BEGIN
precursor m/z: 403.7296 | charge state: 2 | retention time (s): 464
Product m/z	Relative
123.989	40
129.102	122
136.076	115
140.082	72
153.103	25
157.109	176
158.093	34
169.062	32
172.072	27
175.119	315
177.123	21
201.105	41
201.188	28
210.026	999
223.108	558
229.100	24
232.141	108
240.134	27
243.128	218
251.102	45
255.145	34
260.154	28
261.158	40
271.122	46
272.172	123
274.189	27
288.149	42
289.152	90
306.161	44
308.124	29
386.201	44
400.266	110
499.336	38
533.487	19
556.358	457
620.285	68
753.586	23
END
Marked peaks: y1 at 175.119 | y2 at 272.172 | y3 at 400.266 | y4 at 499.336 | y5 at 556.358 | b2 at 251.102 | b3 at 308.124 | y1-H2O at 157.109 | y1-NH3 at 158.093 | y2-NH3 at 255.145 | a2 at 223.108 | imm(Y) at 136.076
Top candidate: SYGVKPR
Confidence: firm
Other contenders: none found
Molecular formula: C36H59N11O10 | Bonds covered: 5 of 6 | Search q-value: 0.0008 | Measured neutral mass: 805.445 Da | Peptide ends: one end was not made by the enzyme | Residues whose order the peaks leave open: S1-Y2

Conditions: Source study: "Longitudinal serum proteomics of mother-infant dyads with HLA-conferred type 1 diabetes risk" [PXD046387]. The sample was taken from Homo sapiens. Conditions of this sample: material: serum; clinical group: HLA-conferred type 1 diabetes risk. For digestion, trypsin was used. Note that the data were acquired on Q Exactive HF with HCD fragmentation.